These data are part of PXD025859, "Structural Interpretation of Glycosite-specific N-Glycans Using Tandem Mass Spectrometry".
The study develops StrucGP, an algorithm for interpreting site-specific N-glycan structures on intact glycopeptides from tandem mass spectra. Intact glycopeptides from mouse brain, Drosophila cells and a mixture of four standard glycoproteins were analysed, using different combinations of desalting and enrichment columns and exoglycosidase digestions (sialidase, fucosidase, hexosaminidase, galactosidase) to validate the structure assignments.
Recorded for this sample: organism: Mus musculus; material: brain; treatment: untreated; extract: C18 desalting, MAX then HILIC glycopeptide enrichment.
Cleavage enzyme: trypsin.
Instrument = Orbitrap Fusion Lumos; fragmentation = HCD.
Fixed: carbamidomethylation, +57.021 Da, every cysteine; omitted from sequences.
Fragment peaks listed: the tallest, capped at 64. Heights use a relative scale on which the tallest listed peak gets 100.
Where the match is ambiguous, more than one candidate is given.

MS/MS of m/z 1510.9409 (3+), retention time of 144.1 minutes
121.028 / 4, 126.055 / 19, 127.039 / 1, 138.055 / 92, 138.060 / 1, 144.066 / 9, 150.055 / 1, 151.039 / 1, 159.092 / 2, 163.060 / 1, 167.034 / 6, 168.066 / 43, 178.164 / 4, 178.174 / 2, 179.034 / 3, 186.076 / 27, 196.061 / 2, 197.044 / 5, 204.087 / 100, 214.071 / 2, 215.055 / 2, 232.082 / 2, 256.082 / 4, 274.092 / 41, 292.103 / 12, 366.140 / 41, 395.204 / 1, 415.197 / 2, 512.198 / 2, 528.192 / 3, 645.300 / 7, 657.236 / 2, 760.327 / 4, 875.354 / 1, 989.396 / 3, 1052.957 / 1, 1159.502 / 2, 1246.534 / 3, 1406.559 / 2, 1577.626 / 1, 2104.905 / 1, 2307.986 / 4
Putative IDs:
1. LDWLGNCSGLNDDSYGYR plus an N-glycan near 2426 Da; its composition is open [0.90]
Fragment annotation:
m/z 138.06: HexNAc fragment oxonium
m/z 144.07: HexNAc fragment oxonium
m/z 159.09: imm. W
m/z 168.07: HexNAc-2H2O oxonium
m/z 186.08: HexNAc-H2O oxonium
m/z 204.09: HexNAc oxonium
m/z 366.14: HexHexNAc oxonium
m/z 395.20: y3
m/z 415.20: b3
m/z 512.20: HexHexNAcFuc oxonium
m/z 528.19: Hex2HexNAc oxonium
m/z 645.30: y5
m/z 760.33: y6
m/z 875.35: y7
m/z 989.40: y8
m/z 1052.96: Y0++
m/z 1159.50: y10
m/z 1246.53: y11
m/z 1406.56: y12
m/z 1577.63: y14
m/z 2104.91: Y0
m/z 2307.99: Y1